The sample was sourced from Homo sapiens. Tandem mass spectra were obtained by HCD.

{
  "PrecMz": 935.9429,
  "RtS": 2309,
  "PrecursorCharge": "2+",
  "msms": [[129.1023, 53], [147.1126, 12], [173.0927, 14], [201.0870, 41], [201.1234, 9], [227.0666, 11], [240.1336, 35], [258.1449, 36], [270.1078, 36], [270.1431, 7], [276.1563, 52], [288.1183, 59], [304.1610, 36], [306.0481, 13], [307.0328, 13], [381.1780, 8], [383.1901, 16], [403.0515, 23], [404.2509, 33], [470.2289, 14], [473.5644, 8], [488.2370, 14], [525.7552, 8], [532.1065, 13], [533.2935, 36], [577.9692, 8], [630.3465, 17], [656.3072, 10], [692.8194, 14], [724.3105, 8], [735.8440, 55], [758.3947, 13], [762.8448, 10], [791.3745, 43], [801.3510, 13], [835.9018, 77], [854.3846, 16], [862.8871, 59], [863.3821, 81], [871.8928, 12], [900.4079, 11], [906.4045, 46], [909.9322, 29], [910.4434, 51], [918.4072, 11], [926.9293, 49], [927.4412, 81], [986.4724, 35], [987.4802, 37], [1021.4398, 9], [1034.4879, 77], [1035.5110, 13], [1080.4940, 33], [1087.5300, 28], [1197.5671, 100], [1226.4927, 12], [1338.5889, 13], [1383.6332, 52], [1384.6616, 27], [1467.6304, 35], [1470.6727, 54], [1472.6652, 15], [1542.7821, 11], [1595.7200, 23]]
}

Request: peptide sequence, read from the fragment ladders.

The precursor ion at m/z 935.9429 carries charge 2+, so its neutral mass is 1869.871 Da.

y series | from C-terminus | start H2O + H+ (19.018):
y1 147.1126: +128.0948 = K
y2 276.1563: +129.0437 = E
y3 404.2509: +128.0946 = K
y4 533.2935: +129.0426 = E
y6 791.3745: +258.0810 = possibly E + E
y7 906.4045: +115.0300 = D
y8 1034.4879: +128.0834 = K
y9 1197.5671: +163.0792 = Y
y10 1383.6332: +186.0661 = W
y11 1470.6727: +87.0395 = S
Whole peptide (MH+) minus the last y ion: 400.21 = a gap of unknown composition

b series read N-terminus first; origin at a proton (1.007):
b2 201.0870: +200.0797 = a mass that would fit A + E
b3 288.1183: +87.0313 = S
b5 488.2370: +200.1187 = a mass that would fit L/I + S, or T + V
b 1080.4940: +592.2570 = a gap of unknown composition
b 1338.5889: +258.0949 = possibly E + E
b 1467.6304: +129.0415 = E
b 1595.7200: +128.0896 = K
Gap between the last b ion and the whole peptide (MH+, less water): 257.15 = a mass that would fit E + K, or R + T

Between the cleavages of b 288.1183 and y 1470.6727, by the precursor mass: 113.09 = L/I

Combined: [gap 200.0797]SLSWYKD[gap 258.0949]EKEK. These steps give only the mass of each gap. L stands for leucine or isoleucine, which have the same mass.

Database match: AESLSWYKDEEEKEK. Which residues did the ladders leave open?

The gap of 200.0797 is AE, calculated 200.080.
The gap of 258.0949 is EE, calculated 258.085.
Calculated mass 1869.863 Da; observed 1869.871 Da.

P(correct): 99%
Fragment assignments: y(1)-H2O = 129.1023 | y(1) = 147.1126 | a(2) = 173.0927 | b(2) = 201.0870 | SL internal = 201.1234 | y(2)-H2O = 258.1449 | b(3)-H2O = 270.1078 | y(2) = 276.1563 | b(3) = 288.1183 | b(4)-H2O = 383.1901 | y(3) = 404.2509 | b(5)-H2O = 470.2289 | b(5) = 488.2370 | y(4) = 533.2935 | b(6)-H2O = 656.3072 | y(11)++ = 735.8440 | y(6) = 791.3745 | y(13)++ = 835.9018 | b(14)-NH3++ = 854.3846 | b(14)++ = 862.8871 | b(14)++ 13C = 863.3821 | y(14)++ = 900.4079 | y(7) = 906.4045 | precursor-H2O++ = 926.9293 | precursor-NH3++ = 927.4412 | y(8) = 1034.4879 | b(9) = 1080.4940 | y(9) = 1197.5671 | b(11) = 1338.5889 | y(10) = 1383.6332 | b(12) = 1467.6304 | y(11) = 1470.6727 | b(13) = 1595.7200